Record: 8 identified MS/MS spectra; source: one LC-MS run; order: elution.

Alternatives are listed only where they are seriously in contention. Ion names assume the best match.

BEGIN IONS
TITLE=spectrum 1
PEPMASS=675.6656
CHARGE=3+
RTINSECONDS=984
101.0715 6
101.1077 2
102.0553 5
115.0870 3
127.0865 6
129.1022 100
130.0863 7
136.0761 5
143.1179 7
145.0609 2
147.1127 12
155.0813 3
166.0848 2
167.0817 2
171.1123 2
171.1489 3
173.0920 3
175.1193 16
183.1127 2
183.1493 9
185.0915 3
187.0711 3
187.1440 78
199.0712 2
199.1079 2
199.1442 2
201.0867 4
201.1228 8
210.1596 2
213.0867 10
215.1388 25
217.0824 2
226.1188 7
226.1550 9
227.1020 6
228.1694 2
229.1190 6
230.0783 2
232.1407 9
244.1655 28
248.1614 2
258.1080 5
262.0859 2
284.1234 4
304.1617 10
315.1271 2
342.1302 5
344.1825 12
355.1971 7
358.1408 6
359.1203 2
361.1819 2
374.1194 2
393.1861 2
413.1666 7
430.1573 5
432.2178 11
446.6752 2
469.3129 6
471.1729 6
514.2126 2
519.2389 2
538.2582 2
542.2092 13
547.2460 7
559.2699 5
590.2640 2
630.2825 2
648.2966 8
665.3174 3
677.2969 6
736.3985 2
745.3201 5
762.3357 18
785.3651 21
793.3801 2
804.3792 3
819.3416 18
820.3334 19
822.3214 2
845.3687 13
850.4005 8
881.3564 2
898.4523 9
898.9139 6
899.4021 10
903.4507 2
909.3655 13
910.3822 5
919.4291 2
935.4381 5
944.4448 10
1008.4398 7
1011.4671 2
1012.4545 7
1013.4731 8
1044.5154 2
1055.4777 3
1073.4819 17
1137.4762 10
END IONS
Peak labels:
101.1077,a1
102.0553,immonium E
129.1022,y1-H2O
130.0863,y1-NH3
147.1127,y1
210.1596,b2-H2O
226.1550,y2-H2O
228.1694,b2
244.1655,y2
355.1971,y3-H2O
393.1861,y7++
559.2699,y5
785.3651,y7
898.4523,y8
898.9139,y16++
1013.4731,y9
Proposed peptides:
#1 KVPDEEANKDLPEGEEPK at M+1 [90%]
Cleavages seen: 7 of 17; Residues whose order the peaks leave open: K1-V2, P3-K9, P12-E13, G14-E16

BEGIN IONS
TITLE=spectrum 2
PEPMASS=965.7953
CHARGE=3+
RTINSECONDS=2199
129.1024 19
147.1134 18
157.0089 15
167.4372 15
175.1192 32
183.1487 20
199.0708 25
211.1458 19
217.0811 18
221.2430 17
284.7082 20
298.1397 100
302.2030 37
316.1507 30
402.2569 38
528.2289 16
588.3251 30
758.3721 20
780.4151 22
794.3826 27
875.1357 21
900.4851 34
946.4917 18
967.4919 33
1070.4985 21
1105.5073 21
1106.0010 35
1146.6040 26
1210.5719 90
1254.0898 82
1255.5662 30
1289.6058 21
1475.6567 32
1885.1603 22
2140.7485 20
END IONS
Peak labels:
175.1192,y1
199.0708,b2-H2O
217.0811,b2
298.1397,b3-H2O
316.1507,b3
402.2569,y3
588.3251,y5
1105.5073,y22++
1106.0010,y22++ 13C
1210.5719,y24++
1254.0898,y25++
1289.6058,y26++
Proposed peptides:
#1 DTVASPIASSTTTTSTATPEAEADADARR at M+2 [90%]
Cleavages seen: 8 of 28; Residues whose order the peaks leave open: D1-T2, P6-I7, A8-D24, A25-D26, A27-R28

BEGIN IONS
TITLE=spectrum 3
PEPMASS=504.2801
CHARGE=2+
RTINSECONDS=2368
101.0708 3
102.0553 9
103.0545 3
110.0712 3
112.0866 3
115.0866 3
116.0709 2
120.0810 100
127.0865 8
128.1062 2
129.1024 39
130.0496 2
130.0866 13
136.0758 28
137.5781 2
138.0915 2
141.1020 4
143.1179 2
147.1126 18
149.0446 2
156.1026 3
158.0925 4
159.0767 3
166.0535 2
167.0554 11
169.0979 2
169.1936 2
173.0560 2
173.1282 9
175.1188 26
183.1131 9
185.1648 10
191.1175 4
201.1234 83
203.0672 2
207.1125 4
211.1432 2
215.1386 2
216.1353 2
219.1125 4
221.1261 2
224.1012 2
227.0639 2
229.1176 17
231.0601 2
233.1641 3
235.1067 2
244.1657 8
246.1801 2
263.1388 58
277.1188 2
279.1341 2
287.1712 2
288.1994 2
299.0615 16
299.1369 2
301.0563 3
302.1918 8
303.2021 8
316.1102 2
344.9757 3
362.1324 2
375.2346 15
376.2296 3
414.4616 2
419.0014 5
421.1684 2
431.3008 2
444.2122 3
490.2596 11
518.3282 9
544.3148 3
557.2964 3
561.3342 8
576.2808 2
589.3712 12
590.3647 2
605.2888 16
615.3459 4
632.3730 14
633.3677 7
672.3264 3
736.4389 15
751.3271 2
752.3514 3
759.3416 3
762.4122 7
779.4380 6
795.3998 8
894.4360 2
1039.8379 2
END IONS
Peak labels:
120.0810,immonium F
129.1024,y1-H2O
130.0866,y1-NH3
147.1126,y1
201.1234,a2
229.1176,b2
246.1801,y2
303.2021,y3
561.3342,y5
615.3459,y6-NH3
632.3730,y6
762.4122,y7-NH3
779.4380,y7
Proposed peptides:
#1 DLFASK[Carbamyl]GVK [85%]
Mass error: +0.9 ppm; Cleavages seen: 6 of 8; Residues whose order the peaks leave open: D1-L2, S5-K6

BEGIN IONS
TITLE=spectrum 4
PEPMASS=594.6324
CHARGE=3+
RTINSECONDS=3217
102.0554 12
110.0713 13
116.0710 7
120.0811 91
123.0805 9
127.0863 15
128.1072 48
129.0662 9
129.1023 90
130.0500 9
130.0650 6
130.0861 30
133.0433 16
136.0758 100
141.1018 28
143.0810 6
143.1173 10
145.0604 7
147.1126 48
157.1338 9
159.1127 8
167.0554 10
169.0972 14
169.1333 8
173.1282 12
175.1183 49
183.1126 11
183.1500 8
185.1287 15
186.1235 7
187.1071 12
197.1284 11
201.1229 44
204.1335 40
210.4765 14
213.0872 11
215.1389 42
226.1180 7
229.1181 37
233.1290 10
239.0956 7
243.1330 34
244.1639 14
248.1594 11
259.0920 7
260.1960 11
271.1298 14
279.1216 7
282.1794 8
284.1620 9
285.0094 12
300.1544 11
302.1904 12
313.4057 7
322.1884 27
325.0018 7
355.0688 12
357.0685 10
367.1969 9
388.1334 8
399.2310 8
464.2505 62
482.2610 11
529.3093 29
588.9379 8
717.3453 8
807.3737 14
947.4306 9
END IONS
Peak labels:
129.1023,y1-H2O
130.0861,y1-NH3
133.0433,immonium C(cam)
136.0758,immonium Y
147.1126,y1
157.1338,a2
185.1287,b2
186.1235,y2-H2O
187.1071,y2-NH3
204.1335,y2
300.1544,b3
367.1969,y3
464.2505,y4
717.3453,y7-H2O
Proposed peptides:
#1 LADVVTVTSC[Carbamidomethyl]GDVPYGK at M+1 [90%]
Cleavages seen: 6 of 16; Residues whose order the peaks leave open: L1-A2, V4-V13

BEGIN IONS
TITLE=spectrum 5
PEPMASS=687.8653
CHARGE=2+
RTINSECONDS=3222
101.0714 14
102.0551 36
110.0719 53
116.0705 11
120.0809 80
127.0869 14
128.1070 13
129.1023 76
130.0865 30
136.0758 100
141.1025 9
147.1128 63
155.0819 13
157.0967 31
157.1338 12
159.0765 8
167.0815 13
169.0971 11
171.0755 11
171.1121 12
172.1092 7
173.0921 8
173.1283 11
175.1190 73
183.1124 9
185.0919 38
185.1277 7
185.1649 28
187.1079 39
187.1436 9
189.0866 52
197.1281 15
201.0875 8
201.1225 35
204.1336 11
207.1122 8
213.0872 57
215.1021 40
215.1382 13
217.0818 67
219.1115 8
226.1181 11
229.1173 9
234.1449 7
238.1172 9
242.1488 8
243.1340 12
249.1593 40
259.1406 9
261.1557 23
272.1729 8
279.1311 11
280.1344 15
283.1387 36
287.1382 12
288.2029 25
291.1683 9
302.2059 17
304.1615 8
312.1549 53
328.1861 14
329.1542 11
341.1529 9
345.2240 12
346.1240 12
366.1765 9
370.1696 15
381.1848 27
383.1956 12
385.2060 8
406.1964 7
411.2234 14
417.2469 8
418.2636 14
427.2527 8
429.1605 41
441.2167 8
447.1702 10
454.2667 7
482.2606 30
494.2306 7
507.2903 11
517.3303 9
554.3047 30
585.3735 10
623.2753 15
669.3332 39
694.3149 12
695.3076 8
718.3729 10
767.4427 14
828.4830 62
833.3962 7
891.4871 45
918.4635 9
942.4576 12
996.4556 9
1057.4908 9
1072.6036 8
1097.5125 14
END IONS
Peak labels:
102.0551,immonium E
129.1023,y1-H2O
130.0865,y1-NH3
147.1128,y1
189.0866,a2
217.0818,b2
234.1449,y2
346.1240,b3
418.2636,y4
429.1605,b4-H2O
447.1702,b4
517.3303,y5
828.4830,y8
Proposed peptides:
#1 SEETVPDVVALSK at M+1 [99%]
Cleavages seen: 8 of 12; Residues whose order the peaks leave open: S1-E2, P6-V8, A10-L11

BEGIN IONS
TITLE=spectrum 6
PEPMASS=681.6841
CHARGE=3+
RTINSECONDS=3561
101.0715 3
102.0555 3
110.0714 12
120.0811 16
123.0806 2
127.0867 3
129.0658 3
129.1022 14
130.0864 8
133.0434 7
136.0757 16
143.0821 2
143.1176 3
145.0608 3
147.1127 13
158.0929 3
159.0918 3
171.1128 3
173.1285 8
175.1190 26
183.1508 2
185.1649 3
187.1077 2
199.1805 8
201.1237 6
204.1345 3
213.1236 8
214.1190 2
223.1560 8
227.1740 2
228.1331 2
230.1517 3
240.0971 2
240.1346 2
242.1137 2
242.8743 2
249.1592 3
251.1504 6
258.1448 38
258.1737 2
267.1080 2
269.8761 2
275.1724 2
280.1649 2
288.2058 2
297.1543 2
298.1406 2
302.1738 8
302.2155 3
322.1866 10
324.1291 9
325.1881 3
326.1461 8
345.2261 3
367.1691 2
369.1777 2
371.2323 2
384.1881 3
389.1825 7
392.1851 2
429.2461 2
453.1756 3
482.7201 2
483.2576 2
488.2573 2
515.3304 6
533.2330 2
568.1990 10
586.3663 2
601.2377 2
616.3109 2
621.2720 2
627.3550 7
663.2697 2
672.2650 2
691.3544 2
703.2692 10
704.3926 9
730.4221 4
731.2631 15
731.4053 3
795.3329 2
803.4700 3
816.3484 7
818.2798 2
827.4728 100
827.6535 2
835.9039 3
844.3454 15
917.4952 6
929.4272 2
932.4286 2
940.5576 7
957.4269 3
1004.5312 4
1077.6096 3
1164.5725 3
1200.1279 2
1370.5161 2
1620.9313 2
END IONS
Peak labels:
102.0555,immonium E
110.0714,immonium H
136.0757,immonium Y
145.0608,b2
158.0929,y1-NH3
175.1190,y1
230.1517,a3
240.1346,b3-H2O
242.1137,internal-PGS
258.1448,b3
324.1291,internal-GEH
345.2261,y3
371.2323,b4
384.1881,internal-PGSAA
453.1756,internal-EGEH
483.2576,internal-PGSAAV
515.3304,y5
586.3663,y6
730.4221,y8
827.4728,y9
835.9039,y16++
940.5576,y10
1077.6096,y11
Proposed peptides:
#1 SGLLYDEGEHIPGSAAVVAR at M+2 [99%]
Cleavages seen: 11 of 19; Residues whose order the peaks leave open: S1-G2, Y5-E9, G13-S14, A16-V17, V18-A19

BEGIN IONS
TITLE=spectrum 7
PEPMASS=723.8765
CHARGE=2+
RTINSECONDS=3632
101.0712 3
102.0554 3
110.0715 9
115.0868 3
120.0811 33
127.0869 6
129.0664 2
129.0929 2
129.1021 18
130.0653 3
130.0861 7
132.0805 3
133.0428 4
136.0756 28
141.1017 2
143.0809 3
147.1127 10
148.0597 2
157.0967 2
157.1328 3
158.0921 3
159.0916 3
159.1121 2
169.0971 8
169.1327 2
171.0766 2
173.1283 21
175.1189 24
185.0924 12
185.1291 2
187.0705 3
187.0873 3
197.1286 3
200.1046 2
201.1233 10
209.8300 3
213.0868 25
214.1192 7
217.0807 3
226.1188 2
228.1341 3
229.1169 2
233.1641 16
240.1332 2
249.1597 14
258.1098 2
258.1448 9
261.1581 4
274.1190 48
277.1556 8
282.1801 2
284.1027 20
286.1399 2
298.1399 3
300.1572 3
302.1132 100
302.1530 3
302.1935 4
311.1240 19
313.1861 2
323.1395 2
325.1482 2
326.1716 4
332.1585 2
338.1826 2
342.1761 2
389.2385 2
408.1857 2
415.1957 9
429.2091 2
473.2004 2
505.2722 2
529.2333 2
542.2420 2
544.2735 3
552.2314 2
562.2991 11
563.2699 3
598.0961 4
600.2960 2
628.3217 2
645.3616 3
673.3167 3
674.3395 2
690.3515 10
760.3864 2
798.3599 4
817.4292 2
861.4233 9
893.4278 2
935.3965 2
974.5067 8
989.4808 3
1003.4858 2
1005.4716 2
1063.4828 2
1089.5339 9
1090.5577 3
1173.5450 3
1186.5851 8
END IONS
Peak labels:
101.0712,immonium Q
102.0554,immonium E
120.0811,immonium F
129.1021,y1-H2O
130.0861,y1-NH3
147.1127,y1
233.1641,a2
258.1448,y2-H2O
261.1581,b2
389.2385,y3
628.3217,y5-NH3
645.3616,y5
760.3864,y6
861.4233,y7
974.5067,y8
1089.5339,y9
1186.5851,y10
Proposed peptides:
#1 FLPDLTDQQIEK [98%]
Mass error: -1.2 ppm; Cleavages seen: 8 of 11; Termini: one end was not made by the enzyme; Residues whose order the peaks leave open: F1-L2, I10-E11

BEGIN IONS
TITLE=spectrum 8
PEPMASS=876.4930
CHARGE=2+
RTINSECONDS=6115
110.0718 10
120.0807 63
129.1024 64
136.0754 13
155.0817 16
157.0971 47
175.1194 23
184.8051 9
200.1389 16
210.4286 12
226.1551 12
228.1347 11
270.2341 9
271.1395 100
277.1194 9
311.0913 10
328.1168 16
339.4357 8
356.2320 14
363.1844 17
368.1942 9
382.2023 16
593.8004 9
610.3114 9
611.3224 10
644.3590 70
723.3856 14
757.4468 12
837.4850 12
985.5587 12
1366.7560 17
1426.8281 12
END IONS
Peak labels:
129.1024,a2
155.0817,internal-PG
157.0971,b2
200.1389,internal-NL-CO
228.1347,internal-NL
271.1395,b3
363.1844,y3
644.3590,y6
757.4468,y7
985.5587,y9
1366.7560,y13
Proposed peptides:
#1 GVNLPGVQLDLPALTDK at M+2 [90%]
Cleavages seen: 7 of 16; Residues whose order the peaks leave open: G1-V2, P5-Q8, L9-D10, P12-L14, T15-K17

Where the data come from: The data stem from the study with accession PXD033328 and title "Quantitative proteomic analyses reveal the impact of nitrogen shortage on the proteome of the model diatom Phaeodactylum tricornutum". Sample origin: Phaeodactylum tricornutum. Experimental condition: strain: Pt1 CCMP2561; material: cells; time: 7 days. The digesting enzyme was trypsin. Fragmentation was carried out by HCD, with Q Exactive HF as the instrument.